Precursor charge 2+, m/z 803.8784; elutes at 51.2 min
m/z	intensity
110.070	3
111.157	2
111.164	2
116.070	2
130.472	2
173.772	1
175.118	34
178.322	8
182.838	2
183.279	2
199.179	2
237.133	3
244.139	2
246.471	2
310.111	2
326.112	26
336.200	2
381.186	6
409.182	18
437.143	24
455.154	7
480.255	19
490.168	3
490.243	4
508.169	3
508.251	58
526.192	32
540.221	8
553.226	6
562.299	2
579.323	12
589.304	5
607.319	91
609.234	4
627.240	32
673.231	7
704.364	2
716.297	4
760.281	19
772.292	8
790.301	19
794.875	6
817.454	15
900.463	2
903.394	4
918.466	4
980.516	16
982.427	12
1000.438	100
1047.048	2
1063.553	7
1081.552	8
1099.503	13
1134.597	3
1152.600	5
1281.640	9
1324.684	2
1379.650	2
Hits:
#1 VGDHVVPLYTAEC[Trioxidation]R (90%)
Modified residues: trioxidation on C13; Formula: C68H107N19O24S; Mass error: -2.2 ppm; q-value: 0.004; Precursor neutral mass: 1605.742 Da
Labelled peaks: imm H (110.070), y1 (175.118), int HV (237.133), int GDH (310.111), y2 (326.112), int HVV (336.200), a4 (381.186), b4 (409.182), y3-H2O (437.143), y3 (455.154), a5 (480.255), b5-H2O (490.243), b5 (508.251), y4 (526.192), a6 (579.323), b6-H2O (589.304), b6 (607.319), y5-H2O (609.234), y5 (627.240), b7 (704.364), y6-H2O (772.292), y6 (790.301), precursor-H2O++ (794.875), b8 (817.454), b9 (980.516), y8-H2O (982.427), y8 (1000.438), b10-H2O (1063.553), y9 (1099.503), b11-H2O (1134.597), b11 (1152.600), b12 (1281.640)

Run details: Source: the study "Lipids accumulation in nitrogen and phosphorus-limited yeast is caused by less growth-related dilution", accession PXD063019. The study's record names Yarrowia lipolytica and Rhodotorula toruloides. Recorded for this sample: strain: IFO0880; material: cells; method: label-free data-dependent acquisition, Orbitrap Fusion Lumos. Digested with trypsin. Precursors were fragmented using HCD.